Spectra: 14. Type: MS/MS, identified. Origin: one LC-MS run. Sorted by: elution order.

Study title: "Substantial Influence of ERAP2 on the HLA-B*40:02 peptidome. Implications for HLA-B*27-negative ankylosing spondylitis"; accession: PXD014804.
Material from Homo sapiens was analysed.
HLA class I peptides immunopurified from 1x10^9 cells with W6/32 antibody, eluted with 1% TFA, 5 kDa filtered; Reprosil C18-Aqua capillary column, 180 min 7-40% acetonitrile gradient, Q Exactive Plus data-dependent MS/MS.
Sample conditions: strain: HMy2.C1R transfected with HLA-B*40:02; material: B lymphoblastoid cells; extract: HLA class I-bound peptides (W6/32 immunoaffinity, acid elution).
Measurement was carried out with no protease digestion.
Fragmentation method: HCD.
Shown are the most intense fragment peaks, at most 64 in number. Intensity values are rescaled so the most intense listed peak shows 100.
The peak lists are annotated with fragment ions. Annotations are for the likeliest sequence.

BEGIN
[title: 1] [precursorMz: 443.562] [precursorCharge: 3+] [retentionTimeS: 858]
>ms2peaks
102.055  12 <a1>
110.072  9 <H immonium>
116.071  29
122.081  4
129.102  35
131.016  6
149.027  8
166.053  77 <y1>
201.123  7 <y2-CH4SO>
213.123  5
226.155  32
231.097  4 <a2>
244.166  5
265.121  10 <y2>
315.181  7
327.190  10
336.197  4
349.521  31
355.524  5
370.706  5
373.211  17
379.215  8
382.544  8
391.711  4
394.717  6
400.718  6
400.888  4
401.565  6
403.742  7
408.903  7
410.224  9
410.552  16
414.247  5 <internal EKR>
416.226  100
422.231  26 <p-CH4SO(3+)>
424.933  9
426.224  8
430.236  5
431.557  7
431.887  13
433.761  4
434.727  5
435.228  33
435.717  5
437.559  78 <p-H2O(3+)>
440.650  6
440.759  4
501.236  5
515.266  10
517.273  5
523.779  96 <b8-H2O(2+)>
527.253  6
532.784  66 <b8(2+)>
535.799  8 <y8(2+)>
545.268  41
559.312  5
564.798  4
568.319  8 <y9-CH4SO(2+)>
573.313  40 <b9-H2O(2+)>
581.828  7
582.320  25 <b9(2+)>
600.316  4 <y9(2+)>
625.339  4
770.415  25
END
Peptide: EEKRLRHDVM(+15.99)
Estimated probability: 90%
Not ruled out: none in contention

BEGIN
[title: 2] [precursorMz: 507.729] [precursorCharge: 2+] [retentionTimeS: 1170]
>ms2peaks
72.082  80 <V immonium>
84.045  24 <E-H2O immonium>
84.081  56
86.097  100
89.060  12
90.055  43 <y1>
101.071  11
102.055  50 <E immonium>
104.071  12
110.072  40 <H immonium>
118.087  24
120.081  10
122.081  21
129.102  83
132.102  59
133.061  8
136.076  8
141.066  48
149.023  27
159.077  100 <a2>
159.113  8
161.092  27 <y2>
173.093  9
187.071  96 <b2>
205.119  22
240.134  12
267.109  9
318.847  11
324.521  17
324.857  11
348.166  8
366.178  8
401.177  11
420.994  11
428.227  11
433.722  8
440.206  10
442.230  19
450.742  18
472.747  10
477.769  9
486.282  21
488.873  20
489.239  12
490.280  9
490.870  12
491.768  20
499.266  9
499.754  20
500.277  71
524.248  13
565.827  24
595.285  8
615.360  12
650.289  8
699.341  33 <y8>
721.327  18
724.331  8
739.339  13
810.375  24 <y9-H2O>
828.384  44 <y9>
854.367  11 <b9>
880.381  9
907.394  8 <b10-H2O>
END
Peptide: GEEGTHVGSAA
Estimated probability: 90%
Not ruled out: none in contention

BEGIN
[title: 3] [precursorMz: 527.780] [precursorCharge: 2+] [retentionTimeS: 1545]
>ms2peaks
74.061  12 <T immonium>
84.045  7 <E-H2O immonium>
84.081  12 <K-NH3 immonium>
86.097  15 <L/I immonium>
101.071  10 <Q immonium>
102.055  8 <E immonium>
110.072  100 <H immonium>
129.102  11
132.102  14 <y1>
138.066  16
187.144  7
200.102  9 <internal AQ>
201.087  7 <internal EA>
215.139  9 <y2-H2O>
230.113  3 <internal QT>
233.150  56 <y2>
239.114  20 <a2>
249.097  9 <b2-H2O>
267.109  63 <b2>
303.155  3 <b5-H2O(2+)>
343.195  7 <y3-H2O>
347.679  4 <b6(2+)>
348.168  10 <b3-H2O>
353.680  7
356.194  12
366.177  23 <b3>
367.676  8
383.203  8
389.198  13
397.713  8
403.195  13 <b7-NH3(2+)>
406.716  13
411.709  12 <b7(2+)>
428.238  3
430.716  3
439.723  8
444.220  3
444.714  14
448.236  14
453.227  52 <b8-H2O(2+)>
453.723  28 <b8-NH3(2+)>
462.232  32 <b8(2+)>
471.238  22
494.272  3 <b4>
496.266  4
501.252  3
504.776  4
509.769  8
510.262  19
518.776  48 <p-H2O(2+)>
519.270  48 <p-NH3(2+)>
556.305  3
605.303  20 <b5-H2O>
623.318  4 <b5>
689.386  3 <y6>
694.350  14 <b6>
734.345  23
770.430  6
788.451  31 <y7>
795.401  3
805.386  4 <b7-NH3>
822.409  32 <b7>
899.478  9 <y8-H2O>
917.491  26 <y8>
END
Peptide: HEVKEAQTL
Estimated probability: 99%
Not ruled out: none in contention

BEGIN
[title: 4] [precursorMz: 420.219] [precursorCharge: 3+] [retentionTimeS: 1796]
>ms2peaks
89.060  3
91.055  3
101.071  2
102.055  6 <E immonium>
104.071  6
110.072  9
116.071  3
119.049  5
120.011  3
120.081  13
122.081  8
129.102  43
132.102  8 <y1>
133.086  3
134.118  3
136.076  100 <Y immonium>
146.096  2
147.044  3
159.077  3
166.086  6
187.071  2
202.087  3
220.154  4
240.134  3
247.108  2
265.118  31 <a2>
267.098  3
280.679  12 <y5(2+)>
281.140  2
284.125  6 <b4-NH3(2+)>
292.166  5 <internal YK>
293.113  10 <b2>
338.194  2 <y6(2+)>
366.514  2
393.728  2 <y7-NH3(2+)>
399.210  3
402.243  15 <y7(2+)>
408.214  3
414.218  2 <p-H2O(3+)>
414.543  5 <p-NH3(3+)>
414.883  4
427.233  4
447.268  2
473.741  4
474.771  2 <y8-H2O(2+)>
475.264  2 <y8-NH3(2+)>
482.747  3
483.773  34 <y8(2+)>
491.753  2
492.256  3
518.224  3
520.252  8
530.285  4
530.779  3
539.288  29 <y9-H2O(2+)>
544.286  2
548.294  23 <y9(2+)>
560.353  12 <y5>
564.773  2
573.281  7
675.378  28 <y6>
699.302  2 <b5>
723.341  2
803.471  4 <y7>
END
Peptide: YEYKDGSRKL
Estimated probability: 99%
Not ruled out: none in contention

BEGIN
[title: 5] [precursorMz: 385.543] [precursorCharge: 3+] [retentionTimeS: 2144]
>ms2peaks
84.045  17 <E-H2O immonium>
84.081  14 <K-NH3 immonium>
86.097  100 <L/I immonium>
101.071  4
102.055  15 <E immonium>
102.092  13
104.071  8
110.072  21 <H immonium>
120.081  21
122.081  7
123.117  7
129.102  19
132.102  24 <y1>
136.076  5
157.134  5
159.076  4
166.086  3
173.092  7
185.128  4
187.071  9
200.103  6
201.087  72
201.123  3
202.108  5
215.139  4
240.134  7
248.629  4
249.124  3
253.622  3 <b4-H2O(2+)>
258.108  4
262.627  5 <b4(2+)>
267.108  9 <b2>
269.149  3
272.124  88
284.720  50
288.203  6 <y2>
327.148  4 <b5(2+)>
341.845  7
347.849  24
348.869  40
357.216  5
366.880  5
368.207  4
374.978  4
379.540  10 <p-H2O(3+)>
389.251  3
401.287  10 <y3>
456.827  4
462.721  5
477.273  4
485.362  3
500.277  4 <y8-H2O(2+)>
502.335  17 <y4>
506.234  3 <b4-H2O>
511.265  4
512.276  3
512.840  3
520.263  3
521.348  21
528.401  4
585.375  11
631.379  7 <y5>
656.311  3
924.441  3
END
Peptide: HEKEETLRL
Estimated probability: 99%
Not ruled out: none in contention

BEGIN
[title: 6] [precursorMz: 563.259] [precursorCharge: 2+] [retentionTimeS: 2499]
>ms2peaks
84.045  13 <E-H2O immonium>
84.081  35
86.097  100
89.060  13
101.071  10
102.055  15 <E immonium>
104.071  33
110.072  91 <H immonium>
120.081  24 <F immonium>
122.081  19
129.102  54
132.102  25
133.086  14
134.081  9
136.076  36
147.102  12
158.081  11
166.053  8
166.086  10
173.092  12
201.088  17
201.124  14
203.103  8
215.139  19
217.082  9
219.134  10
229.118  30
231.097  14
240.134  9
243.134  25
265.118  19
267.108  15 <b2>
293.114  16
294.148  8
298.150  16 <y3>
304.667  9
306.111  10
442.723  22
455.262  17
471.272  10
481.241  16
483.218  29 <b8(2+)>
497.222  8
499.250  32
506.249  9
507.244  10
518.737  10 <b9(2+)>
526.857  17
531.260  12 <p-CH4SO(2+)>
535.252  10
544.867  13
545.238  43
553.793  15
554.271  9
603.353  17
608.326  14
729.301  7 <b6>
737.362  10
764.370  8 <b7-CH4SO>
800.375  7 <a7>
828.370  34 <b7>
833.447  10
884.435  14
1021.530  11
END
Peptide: HEM(+15.99)FPAVHAA
Estimated probability: 98%
Not ruled out: none in contention

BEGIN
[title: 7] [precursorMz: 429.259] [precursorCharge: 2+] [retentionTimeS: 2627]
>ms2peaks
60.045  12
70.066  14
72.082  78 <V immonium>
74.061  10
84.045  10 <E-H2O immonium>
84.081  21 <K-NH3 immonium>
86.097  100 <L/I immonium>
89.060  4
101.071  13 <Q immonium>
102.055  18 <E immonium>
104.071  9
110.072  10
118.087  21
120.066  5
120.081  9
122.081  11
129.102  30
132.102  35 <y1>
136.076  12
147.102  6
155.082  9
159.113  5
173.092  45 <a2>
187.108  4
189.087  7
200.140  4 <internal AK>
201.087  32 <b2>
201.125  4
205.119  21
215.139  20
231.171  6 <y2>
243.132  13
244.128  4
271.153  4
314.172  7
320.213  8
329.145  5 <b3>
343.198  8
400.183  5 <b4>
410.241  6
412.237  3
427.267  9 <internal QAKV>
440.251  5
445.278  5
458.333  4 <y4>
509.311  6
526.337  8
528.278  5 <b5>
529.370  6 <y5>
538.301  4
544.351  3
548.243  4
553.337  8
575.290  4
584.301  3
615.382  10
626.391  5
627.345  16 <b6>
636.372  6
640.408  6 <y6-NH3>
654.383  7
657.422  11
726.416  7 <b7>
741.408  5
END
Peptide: AEQAKVVL
Estimated probability: 99%
Not ruled out: none in contention

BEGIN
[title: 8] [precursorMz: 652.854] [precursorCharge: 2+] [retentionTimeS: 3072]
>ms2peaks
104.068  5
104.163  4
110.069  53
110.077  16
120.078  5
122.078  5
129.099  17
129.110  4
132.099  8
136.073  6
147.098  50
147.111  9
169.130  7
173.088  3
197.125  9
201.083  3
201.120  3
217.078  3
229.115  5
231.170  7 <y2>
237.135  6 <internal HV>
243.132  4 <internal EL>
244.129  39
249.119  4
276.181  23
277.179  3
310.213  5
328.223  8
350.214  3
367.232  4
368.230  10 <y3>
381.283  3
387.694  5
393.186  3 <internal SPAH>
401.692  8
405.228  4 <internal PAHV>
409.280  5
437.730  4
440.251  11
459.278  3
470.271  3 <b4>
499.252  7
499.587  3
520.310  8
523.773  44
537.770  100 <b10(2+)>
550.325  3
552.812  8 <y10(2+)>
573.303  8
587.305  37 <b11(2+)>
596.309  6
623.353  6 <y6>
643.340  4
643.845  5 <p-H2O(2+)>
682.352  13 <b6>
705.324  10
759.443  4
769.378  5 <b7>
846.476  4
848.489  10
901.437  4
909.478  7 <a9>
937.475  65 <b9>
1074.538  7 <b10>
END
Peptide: AELRPDSPAHVL
Estimated probability: 99%
Not ruled out: none in contention

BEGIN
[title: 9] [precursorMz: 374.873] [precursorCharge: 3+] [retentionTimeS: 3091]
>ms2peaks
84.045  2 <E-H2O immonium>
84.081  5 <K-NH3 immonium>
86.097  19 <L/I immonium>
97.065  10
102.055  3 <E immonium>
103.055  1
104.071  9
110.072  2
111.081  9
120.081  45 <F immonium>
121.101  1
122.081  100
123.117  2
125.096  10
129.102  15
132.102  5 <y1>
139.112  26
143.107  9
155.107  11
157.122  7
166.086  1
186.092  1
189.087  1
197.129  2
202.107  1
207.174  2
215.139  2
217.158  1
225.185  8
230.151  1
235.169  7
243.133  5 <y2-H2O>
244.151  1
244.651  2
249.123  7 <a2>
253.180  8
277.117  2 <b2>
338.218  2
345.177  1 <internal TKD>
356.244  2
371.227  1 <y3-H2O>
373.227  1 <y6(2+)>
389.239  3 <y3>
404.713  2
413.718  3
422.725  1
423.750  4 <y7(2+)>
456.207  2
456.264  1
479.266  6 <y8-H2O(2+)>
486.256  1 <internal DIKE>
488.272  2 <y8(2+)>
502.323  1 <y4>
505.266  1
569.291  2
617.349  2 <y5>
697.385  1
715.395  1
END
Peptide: FETKDIKEI
Estimated probability: 99%
Not ruled out: none in contention

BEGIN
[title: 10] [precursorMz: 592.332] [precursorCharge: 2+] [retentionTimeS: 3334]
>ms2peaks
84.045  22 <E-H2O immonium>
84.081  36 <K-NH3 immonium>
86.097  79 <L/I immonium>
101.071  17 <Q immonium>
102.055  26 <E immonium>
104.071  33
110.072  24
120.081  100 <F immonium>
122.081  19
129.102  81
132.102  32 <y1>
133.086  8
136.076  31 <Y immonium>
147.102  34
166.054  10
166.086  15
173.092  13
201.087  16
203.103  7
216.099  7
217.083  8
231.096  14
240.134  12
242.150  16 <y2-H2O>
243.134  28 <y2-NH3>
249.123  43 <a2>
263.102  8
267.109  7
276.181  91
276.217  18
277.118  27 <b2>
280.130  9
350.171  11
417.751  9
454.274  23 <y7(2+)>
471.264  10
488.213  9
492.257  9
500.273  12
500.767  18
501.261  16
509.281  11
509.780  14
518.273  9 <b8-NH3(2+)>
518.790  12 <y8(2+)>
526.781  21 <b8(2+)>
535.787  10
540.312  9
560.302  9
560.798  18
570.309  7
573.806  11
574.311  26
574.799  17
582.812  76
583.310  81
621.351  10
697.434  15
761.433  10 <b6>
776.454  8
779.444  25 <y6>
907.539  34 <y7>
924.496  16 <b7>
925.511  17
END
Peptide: FEKSRLYQL
Estimated probability: 90%
Not ruled out: none in contention

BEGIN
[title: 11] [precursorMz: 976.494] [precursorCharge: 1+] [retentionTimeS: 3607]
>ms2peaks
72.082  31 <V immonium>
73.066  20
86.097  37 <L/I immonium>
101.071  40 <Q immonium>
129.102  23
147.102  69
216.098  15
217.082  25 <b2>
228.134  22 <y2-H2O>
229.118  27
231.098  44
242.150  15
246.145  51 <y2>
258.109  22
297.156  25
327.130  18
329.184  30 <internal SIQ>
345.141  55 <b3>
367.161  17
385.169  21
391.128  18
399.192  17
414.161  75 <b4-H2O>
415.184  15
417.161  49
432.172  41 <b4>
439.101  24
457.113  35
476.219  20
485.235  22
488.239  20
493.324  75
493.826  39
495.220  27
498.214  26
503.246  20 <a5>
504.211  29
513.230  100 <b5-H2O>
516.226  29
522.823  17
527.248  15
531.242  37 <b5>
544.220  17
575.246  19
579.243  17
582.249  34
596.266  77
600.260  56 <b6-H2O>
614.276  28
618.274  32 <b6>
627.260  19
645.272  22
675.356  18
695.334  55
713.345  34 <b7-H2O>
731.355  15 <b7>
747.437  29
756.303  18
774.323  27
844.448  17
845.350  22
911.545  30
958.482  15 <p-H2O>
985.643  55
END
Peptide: SEQSVSIQV
Estimated probability: 99%
Not ruled out: none in contention
Likely co-fragmented peptide: TEADVEEAL, 1+, precursor 976.45. Ions: b2 231.098, b4 417.161, b5 516.226, b6 645.272, b8 845.350

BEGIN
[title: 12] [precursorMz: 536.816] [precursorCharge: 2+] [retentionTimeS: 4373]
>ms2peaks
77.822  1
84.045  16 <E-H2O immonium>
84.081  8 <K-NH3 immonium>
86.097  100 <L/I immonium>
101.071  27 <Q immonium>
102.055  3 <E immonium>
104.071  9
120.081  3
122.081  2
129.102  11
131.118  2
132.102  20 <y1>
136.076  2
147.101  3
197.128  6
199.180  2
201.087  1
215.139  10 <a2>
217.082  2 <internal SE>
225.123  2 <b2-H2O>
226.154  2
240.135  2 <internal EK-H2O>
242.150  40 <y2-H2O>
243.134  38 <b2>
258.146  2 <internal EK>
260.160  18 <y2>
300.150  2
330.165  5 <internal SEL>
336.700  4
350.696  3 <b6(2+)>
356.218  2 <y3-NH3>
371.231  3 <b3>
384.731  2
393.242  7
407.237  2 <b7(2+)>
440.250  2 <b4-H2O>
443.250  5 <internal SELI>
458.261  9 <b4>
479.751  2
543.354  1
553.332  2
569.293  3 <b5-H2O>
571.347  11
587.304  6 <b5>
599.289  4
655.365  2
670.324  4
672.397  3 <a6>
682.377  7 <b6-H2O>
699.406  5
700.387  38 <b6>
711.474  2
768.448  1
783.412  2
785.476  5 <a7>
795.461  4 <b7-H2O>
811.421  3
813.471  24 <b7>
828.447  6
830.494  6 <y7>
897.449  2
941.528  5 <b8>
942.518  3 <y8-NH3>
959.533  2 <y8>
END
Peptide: LEKSELIQL
Estimated probability: 99%
Not ruled out: none in contention

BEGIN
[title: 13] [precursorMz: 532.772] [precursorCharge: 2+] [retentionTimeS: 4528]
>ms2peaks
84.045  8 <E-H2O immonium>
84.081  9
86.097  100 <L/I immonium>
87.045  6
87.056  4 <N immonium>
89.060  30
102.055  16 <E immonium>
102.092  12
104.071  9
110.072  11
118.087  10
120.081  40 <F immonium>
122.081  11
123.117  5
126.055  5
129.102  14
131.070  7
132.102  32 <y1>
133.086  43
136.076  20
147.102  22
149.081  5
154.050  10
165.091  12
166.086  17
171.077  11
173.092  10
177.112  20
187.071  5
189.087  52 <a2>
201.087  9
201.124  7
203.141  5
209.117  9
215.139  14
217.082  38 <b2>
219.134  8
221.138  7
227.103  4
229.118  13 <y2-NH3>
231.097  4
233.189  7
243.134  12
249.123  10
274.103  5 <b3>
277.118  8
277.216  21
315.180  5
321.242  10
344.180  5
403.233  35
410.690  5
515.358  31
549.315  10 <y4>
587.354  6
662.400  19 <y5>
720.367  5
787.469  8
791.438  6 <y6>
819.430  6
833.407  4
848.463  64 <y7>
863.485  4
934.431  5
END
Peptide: SEGEIRFNL
Estimated probability: 99%
Not ruled out: none in contention

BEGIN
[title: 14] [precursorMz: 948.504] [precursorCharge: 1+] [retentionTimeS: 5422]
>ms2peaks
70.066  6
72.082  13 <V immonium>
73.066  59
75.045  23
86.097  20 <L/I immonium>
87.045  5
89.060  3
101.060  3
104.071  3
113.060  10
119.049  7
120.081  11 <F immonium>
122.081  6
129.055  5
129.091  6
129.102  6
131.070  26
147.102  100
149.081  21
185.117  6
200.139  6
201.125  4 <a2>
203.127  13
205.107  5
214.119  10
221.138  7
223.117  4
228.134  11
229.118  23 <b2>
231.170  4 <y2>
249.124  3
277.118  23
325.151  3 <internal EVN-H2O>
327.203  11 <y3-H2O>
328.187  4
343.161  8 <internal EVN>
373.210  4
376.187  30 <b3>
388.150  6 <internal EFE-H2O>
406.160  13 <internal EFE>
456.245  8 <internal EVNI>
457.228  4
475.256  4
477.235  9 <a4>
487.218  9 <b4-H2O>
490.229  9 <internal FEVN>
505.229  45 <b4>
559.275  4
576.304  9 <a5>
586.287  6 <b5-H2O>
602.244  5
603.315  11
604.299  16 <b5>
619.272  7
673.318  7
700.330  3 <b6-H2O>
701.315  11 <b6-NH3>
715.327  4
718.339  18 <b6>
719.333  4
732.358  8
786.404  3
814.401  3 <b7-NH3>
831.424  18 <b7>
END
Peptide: VEFEVNIV
Estimated probability: 98%
Not ruled out: none in contention